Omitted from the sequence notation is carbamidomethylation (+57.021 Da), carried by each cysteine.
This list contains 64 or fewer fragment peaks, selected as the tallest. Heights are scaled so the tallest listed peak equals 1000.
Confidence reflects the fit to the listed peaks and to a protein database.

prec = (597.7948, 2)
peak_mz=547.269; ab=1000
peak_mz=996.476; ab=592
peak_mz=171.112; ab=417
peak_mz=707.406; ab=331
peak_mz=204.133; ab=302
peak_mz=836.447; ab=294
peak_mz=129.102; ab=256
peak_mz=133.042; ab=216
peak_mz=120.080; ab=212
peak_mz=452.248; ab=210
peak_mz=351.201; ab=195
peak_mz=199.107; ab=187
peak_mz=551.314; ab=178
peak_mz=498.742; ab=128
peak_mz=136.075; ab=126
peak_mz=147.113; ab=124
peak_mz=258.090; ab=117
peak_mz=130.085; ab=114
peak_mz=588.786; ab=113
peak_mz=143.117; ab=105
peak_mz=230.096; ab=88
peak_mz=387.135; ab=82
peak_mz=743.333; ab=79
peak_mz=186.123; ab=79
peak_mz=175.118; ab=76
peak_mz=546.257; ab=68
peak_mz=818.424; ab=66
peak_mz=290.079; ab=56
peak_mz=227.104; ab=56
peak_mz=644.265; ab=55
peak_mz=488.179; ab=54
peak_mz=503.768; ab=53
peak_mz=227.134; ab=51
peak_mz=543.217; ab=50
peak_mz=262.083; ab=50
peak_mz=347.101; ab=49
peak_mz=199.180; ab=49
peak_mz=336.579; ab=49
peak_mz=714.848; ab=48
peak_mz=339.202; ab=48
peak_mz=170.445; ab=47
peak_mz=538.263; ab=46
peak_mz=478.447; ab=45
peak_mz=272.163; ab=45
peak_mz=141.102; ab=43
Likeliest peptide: TPCEGVVTFGK 0.99
PTMs: only the fixed ones
Formula: C52H83N13O17S
Error: -0.0 ppm
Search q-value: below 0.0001
Source protein: RNA polymerase II subunit A C-terminal domain phosphatase (fcp-1, Q95QG8)
Residues: 46-56
Measured neutral mass: 1193.575 Da
What each peak is:
peak_mz=547.269; ab=1000; assignment=y10^2
peak_mz=996.476; ab=592; assignment=y9
peak_mz=171.112; ab=417; assignment=a2
peak_mz=707.406; ab=331; assignment=y7
peak_mz=204.133; ab=302; assignment=y2
peak_mz=836.447; ab=294; assignment=y8
peak_mz=129.102; ab=256; assignment=y1-H2O
peak_mz=133.042; ab=216; assignment=Imm-C(cam)
peak_mz=120.080; ab=212; assignment=Imm-F
peak_mz=452.248; ab=210; assignment=y4
peak_mz=351.201; ab=195; assignment=y3
peak_mz=199.107; ab=187; assignment=b2
peak_mz=551.314; ab=178; assignment=y5
peak_mz=498.742; ab=128; assignment=y9^2
peak_mz=136.075; ab=126; assignment=?
peak_mz=147.113; ab=124; assignment=y1
peak_mz=258.090; ab=117; assignment=int. PC
peak_mz=130.085; ab=114; assignment=y1-NH3
peak_mz=588.786; ab=113; assignment=p-H2O^2
peak_mz=143.117; ab=105; assignment=?
peak_mz=230.096; ab=88; assignment=int. PC-CO
peak_mz=387.135; ab=82; assignment=?
peak_mz=743.333; ab=79; assignment=b7
peak_mz=186.123; ab=79; assignment=y2-H2O
peak_mz=175.118; ab=76; assignment=?
peak_mz=546.257; ab=68; assignment=?
peak_mz=818.424; ab=66; assignment=?
peak_mz=290.079; ab=56; assignment=int. CE
peak_mz=227.104; ab=56; assignment=?
peak_mz=644.265; ab=55; assignment=b6
peak_mz=488.179; ab=54; assignment=b4
peak_mz=503.768; ab=53; assignment=?
peak_mz=227.134; ab=51; assignment=?
peak_mz=543.217; ab=50; assignment=int. PCEGV
peak_mz=262.083; ab=50; assignment=int. CE-CO
peak_mz=347.101; ab=49; assignment=int. CEG
peak_mz=199.180; ab=49; assignment=?
peak_mz=336.579; ab=49; assignment=?
peak_mz=714.848; ab=48; assignment=?
peak_mz=339.202; ab=48; assignment=?
peak_mz=170.445; ab=47; assignment=?
peak_mz=538.263; ab=46; assignment=y10-H2O^2
peak_mz=478.447; ab=45; assignment=?
peak_mz=272.163; ab=45; assignment=?
peak_mz=141.102; ab=43; assignment=?

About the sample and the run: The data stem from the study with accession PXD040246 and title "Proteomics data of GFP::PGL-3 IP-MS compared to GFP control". Organism of origin: Caenorhabditis elegans. The sample: material: embryos; treatment: heat stress (26 °C); extract: GFP-Trap immunoprecipitation. The proteins were cleaved with trypsin. Instrument: Orbitrap Exploris 480; fragmentation: HCD.